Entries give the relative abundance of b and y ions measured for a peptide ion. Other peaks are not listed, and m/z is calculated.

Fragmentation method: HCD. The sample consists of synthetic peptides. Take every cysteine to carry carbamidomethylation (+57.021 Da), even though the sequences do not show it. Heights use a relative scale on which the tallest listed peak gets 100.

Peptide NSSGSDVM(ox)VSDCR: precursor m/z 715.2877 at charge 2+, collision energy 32
175.119 9 y1
202.082 59 b2
289.114 5 b3
335.150 100 y2
346.136 2 b4
392.160 3 y6++
433.168 3 b5
441.694 3 y7++
450.177 16 y3
499.208 1 y8++
537.209 72 y4
542.724 1 y9++
548.195 4 b6
571.234 1 y10++
614.750 2 y11++
636.277 55 y5
647.263 4 b7
658.266 1 y12++
783.312 65 y6
794.299 3 b8
882.381 28 y7
893.367 1 b9
997.408 22 y8
1084.440 15 y9
1141.461 36 y10
1228.493 26 y11
1315.525 1 y12

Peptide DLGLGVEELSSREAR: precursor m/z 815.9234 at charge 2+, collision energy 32
175.119 9 y1
229.118 4 b2
246.156 24 y2
286.140 14 b3
375.199 2 y3
399.224 2 b4
409.728 4 y7++
456.245 4 b5
474.249 7 y8++
538.770 2 y9++
555.314 2 b6
588.304 2 y10++
616.815 5 y11++
673.357 4 y12++
684.356 2 b7
693.349 2 b13++
701.868 11 y13++
705.364 2 y6
758.410 100 y14++
813.399 1 b8
818.448 4 y7
947.490 2 y8
1076.533 4 y9
1232.623 3 y11
1385.691 9 b13
1456.728 2 b14

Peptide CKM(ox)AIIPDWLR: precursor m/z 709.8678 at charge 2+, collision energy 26
175.119 12 y1
289.133 40 b2
436.168 16 b3
474.282 24 y3
507.205 12 b4
620.289 32 b5
629.852 8 y10++
686.362 100 y5
733.374 32 b6
799.446 76 y6
912.530 32 y7
945.453 4 b8
983.567 44 y8
1130.603 56 y9

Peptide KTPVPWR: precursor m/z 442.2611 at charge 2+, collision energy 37
175.119 20 y1
230.150 5 b2
327.690 2 y5++
361.198 2 y2
458.251 55 y3
557.319 7 y4
654.372 100 y5
755.420 12 y6

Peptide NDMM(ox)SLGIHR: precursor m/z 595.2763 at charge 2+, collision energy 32
175.119 42 y1
230.077 72 b2
298.187 2 y5++
312.178 46 y2
341.703 2 y6++
361.118 38 b3
415.221 11 y7++
425.262 9 y3
480.741 32 y8++
482.283 84 y4
508.153 11 b4
538.255 11 y9++
595.367 24 y5
682.399 100 y6
765.291 4 b7
829.435 53 y7
960.475 17 y8
1015.434 3 b9
1075.502 3 y9

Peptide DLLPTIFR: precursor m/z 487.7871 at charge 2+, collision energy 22
229.118 57 b2
317.190 32 y5++
342.202 18 b3
373.732 17 y6++
536.319 2 y4
633.372 100 y5
746.456 11 y6

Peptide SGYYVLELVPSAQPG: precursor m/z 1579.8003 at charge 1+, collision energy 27
173.092 1 y2
301.151 3 y3
471.187 7 b4
556.273 84 y6
570.256 19 b5
655.341 19 y7
683.340 18 b6
768.425 3 y8
812.383 50 b7
897.468 14 y9
925.467 100 b8
1024.535 94 b9
1121.588 2 b10
1279.657 4 b12
1407.715 11 b13

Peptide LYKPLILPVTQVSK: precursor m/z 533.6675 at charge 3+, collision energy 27
234.145 2 y2
277.155 3 b2
333.213 2 y3
364.739 6 b6++
379.724 65 y7++
421.281 4 b7++
436.266 8 y8++
461.272 2 y4
469.807 2 b8++
519.341 1 b9++
562.320 18 y5
597.876 1 y11++
615.386 8 b5
661.388 10 y6
661.924 3 y12++
728.471 65 b6
758.441 100 y7
841.555 18 b7
871.525 4 y8

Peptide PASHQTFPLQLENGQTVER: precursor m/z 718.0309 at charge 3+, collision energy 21
175.119 7 y1
304.162 9 y2
385.185 6 b7++
402.204 4 y7++
403.230 5 y3
433.711 14 b8++
466.725 7 y8++
490.253 23 b9++
504.278 13 y4
521.247 4 b5
523.267 15 y9++
554.283 100 b10++
587.297 19 y10++
610.825 45 b11++
622.294 7 b6
632.336 6 y5
675.346 50 b12++
689.358 34 y6
692.365 43 y12++
732.367 21 b13++
760.878 5 b14++
765.899 5 y13++
769.363 43 b7
803.401 59 y7
816.423 4 y14++
824.908 5 b15++
875.431 3 b16++
880.452 3 y15++
924.966 3 b17++
932.443 45 y8
979.500 20 b9
989.487 7 b18++
1045.527 36 y9
1107.558 15 b10
1173.586 14 y10
1220.642 3 b11

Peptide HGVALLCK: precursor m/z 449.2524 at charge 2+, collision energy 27
147.113 34 y1
195.088 45 b2
294.156 24 b3
296.184 7 b6++
307.143 77 y2
365.193 17 b4
420.228 18 y3
478.277 57 b5
533.312 9 y4
591.361 82 b6
604.349 29 y5
703.417 25 y6
751.392 28 b7
760.439 100 y7

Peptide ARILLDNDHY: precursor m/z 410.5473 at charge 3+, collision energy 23
182.081 3 y1
227.660 4 b4++
228.146 4 b2
274.609 2 y4++
284.202 5 b5++
319.140 8 y2
332.122 4 y5++
341.230 23 b3
341.716 2 b6++
388.664 7 y6++
434.167 7 y3
454.314 100 b4
548.210 25 y4
567.398 15 b5
663.237 72 y5
682.425 5 b6
776.321 15 y6

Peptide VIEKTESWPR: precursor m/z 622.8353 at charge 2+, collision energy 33
175.119 11 y1
213.160 31 b2
272.172 13 y2
342.202 5 b3
452.238 34 y7++
458.251 5 y3
516.759 30 y8++
545.283 29 y4
573.301 26 y9++
674.326 27 y5
775.373 100 y6
903.468 51 y7
1032.511 98 y8
1145.595 5 y9

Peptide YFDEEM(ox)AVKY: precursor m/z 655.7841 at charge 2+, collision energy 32
182.081 10 y1
310.176 84 y2
311.139 24 b2
409.245 14 y3
426.166 20 b3
480.282 13 y4
555.209 3 b4
627.317 11 y5
684.251 4 b5
756.360 15 y6
831.287 4 b6
885.402 24 y7
902.324 5 b7
1000.429 100 y8
1129.487 3 b9
1147.498 34 y9

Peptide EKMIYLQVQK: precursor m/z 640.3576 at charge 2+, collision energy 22
147.113 14 y1
258.145 31 b2
275.171 11 y2
374.240 12 y3
389.185 39 b3
502.269 37 b4
503.276 6 b8++
511.789 3 y8++
575.836 25 y9++
615.382 32 y5
665.333 12 b5
778.446 98 y6
891.530 58 y7
906.475 5 b7
1005.544 9 b8
1022.570 100 y8
1133.602 12 b9